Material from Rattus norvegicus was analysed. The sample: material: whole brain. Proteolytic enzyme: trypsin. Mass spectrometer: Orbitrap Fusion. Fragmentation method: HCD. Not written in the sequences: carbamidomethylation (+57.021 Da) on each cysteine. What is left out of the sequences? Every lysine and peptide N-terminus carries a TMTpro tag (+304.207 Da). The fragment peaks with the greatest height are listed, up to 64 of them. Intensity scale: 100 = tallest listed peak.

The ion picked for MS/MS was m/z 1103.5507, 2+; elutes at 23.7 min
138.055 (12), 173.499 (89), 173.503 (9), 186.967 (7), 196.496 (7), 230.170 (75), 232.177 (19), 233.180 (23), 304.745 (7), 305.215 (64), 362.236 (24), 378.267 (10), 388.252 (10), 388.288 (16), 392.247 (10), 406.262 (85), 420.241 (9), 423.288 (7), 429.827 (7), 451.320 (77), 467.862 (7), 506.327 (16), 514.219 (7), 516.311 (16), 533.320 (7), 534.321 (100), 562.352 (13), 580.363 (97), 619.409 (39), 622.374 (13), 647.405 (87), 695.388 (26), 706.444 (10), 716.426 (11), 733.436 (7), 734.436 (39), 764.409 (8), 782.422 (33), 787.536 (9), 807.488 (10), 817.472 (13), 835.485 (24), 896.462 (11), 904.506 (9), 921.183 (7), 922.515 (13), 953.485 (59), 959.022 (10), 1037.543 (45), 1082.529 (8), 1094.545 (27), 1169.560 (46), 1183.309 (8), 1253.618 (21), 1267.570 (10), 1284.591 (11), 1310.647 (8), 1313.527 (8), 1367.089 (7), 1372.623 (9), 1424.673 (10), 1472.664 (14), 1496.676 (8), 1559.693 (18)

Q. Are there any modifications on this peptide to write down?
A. No, none.

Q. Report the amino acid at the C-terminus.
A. Lysine, symbol K.

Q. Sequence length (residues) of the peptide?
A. 15 residues in total.

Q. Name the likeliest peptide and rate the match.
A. TQLSTSDSEGNSDEK
Confidence: confident, 99%

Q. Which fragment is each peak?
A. y1 = 451.320, y2 = 580.363, y3 = 695.388, y4 = 782.422, y5 = 896.462, y6 = 953.485, y7 = 1082.529, y8 = 1169.560, y9 = 1284.591, y11 = 1472.664, y12 = 1559.693, b1 = 406.262, b2 = 534.321, b3 = 647.405, b4 = 734.436, b5 = 835.485, b6 = 922.515, b7 = 1037.543, b9 = 1253.618, b10 = 1310.647, b11 = 1424.673, y2-H2O = 562.352, y4-H2O = 764.409, y9-NH3 = 1267.570, b2-H2O = 516.311, b4-H2O = 716.426, b5-H2O = 817.472, b6-H2O = 904.506, a1 = 378.267, a2 = 506.327, a3 = 619.409, a4 = 706.444, a5 = 807.488, precursor-H2O++ = 1094.545, whole tag = 305.215

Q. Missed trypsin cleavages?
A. The peptide contains none.

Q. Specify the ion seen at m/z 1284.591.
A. The signal at m/z 1284.591 is annotated y9: the last 9 residues (DSEGNSDEK), charge 1+.

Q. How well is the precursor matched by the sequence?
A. Error in ppm: -1.2 (calculated m/z 1103.5520).

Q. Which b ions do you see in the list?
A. b1, b2, b3, b4, b5, b6, b7, b9, b10 and b11.